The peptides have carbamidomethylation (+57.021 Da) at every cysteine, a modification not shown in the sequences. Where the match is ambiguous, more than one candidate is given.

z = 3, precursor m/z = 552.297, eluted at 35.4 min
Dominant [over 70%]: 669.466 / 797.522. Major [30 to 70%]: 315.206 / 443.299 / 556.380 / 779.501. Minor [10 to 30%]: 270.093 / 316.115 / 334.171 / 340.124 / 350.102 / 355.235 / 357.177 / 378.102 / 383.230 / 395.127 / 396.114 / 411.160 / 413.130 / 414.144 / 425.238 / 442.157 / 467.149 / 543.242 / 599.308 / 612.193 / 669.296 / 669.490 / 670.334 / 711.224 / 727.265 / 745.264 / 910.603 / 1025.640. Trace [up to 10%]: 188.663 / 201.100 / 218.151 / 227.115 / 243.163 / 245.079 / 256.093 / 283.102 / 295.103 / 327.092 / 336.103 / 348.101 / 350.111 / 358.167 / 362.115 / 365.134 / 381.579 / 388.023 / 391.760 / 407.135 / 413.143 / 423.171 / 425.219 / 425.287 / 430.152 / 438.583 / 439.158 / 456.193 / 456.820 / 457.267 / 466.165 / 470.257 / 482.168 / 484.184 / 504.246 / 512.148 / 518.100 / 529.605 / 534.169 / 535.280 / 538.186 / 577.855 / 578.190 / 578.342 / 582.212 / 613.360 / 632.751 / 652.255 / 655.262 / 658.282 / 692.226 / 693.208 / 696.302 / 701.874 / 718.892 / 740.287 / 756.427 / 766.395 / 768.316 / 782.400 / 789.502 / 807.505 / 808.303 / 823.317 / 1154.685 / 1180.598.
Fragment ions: 218.151 -> y2, 315.206 -> y3, 443.299 -> y4, 556.380 -> y5, 669.466 -> y6, 797.522 -> y7, 910.603 -> y8, 1025.640 -> y9, 1154.685 -> y10, 613.360 -> y11(2+), 745.264 -> b8, 425.287 -> y4-18, 718.892 -> y13-17(2+), 413.143 -> b5-17, 484.184 -> b6-17, 727.265 -> b8-18, 316.115 -> int. AED, 355.235 -> int. IQI, 357.177 -> int. DIQ
Interpretation: GSGNNAEDIQILKPAK (99%)
Formula: C70H119N21O25 | Matched intensity: 42% | Neutral mass: 1653.869 Da

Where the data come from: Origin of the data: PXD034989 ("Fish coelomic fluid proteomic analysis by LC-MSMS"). Enzymatic digestion was performed using trypsin. Acquisition was done on timsTOF Pro.